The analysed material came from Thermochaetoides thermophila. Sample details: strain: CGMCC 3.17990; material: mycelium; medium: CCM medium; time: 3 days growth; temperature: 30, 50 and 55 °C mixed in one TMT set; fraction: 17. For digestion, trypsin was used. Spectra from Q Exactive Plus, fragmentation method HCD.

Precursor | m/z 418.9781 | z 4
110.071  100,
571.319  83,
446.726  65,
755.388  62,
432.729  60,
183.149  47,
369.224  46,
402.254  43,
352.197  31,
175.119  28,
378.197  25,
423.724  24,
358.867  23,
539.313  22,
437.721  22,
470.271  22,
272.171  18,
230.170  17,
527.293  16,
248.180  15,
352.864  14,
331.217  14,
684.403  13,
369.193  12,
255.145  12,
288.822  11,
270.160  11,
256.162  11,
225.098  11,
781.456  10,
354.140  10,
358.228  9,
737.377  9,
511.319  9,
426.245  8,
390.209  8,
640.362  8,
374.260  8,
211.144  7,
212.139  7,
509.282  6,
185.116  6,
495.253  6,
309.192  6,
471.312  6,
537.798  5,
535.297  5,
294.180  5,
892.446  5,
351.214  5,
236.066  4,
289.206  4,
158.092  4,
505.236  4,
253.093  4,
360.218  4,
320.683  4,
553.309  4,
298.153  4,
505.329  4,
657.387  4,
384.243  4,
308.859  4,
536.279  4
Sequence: (tmt)-TAHTDHPITTPPR
Estimated confidence: 99%
Modifications: a TMT 6/10/11-plex tag on the N-terminus
Elemental formula: C70[13C]4H118N21[15N]O22
Theoretical neutral mass: 1671.8896 Da
Matched intensity: 75%
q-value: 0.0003
From protein: cystathionine gamma-lyase (CTHT_0061090, G0SF78)
Protein positions: 2-14
Observed mass: 1671.883 Da
Order taken from the database: none
Annotation:
mz,ion
110.071,imm H
571.319,y5
446.726,b6++
755.388,b5
183.149,int. PI-CO
369.224,y3
402.254,b2
352.197,y3-NH3
175.119,y1
378.197,b5++
539.313,b3
437.721,b6-H2O++
470.271,y4
272.171,y2
230.170,whole tag
331.217,b1
684.403,y6
369.193,b5-H2O++
255.145,y2-NH3
270.160,b3++
225.098,int. DH-CO
781.456,y7
354.140,int. HTD
737.377,b5-H2O
511.319,a3
640.362,b4
374.260,a2
211.144,int. PI
185.116,y3++
495.253,b7++
892.446,b6
351.214,y3-H2O
158.092,y1-NH3
253.093,int. DH
320.683,b4++
553.309,y5-H2O
298.153,b6+++
384.243,b2-H2O